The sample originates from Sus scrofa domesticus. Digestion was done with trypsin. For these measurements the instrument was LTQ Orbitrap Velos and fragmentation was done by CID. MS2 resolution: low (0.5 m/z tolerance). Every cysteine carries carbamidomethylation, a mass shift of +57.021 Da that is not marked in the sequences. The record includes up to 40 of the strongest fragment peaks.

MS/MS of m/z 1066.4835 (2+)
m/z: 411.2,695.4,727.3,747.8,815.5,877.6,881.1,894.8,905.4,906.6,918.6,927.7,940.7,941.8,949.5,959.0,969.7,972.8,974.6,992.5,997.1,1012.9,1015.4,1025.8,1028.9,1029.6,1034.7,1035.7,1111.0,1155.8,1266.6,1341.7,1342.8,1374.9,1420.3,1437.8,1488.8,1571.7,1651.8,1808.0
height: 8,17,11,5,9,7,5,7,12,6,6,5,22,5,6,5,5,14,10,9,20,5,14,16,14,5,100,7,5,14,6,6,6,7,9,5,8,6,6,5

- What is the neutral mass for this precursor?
  By the relation M = (m/z − 1.00728) × 2, M is 2130.952 Da.

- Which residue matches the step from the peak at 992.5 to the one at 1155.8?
  It works out to 163.3, which fits tyrosine (Y) (residue mass 163.1).

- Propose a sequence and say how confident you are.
  LHCAGRPLSYWM[Oxidation]TGCHLG
Probability: 0.99

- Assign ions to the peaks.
  695.4 b6; 1028.9 b17 2+; 1155.8 b10; 905.4 b8; 974.6 b9-H2O; 992.5 b9; 1488.8 b12; 411.2 b3; 877.6 a8; 906.6 b8 isotope; 1571.7 b13-H2O; 1341.7 b11; 1342.8 b11 isotope; 1437.8 y12

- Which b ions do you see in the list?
  b3, b6, b8, b9, b10, b11, b12 and b17.

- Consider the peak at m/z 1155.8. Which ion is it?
  The peak at m/z 1155.8 is assigned to b10, which represents the first 10 residues (LHCAGRPLSY), charge 1+.

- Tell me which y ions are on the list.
  y12.